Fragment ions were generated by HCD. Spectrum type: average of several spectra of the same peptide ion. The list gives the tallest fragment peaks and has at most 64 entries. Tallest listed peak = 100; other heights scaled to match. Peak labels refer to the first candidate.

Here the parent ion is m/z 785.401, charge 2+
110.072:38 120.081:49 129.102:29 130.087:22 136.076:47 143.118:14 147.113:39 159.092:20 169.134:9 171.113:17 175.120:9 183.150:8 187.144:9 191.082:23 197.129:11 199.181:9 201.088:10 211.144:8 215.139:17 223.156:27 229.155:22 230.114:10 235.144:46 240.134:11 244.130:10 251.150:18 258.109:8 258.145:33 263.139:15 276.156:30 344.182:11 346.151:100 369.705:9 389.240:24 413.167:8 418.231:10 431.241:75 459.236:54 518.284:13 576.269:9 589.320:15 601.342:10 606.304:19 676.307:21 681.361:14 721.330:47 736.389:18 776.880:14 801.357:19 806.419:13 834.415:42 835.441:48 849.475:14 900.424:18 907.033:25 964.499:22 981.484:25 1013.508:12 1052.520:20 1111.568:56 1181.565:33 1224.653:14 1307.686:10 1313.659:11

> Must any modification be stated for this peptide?
Yes. Reportable: cyclisation to pyroglutamate on Q1.

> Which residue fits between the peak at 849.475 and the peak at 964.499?
For a gap of 115.024, the match is aspartate (D), with residue mass 115.027.

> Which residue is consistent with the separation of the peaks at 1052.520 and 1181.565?
The two peaks differ by 129.045; this matches glutamate (E), residue mass 129.043.

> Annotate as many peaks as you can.
* 346.151 = b3
* 431.241 = a4
* 1111.568 = y9
* 459.236 = b4
* 120.081 = immonium F
* 721.330 = b6
* 834.415 = b7
* 147.113 = y1
* 110.072 = immonium H
* 258.145 = y2-18
* 1181.565 = b10
* 276.156 = y2
* 129.102 = y1-18
* 223.156 = internal HI-28
* 981.484 = b8
* 389.240 = y3
* 191.082 = b2-18
* 130.087 = y1-17
* 964.499 = y8
* 1052.520 = b9
* 606.304 = b5
* 736.389 = y6
* 251.150 = internal HI
* 589.320 = y5
* 849.475 = y7
* 681.361 = y11(2+)
* 1224.653 = y10
* 518.284 = y4
* 806.419 = a7
* 201.088 = internal AE

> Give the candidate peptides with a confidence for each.
Q[-17.0265]PHIFDIFAEIEK (very high)

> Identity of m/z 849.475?
The peak at m/z 849.475 is assigned to y7, which represents the last 7 residues (IFAEIEK), charge 1+.

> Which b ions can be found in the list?
b3, b4, b5, b6, b7, b8, b9 and b10.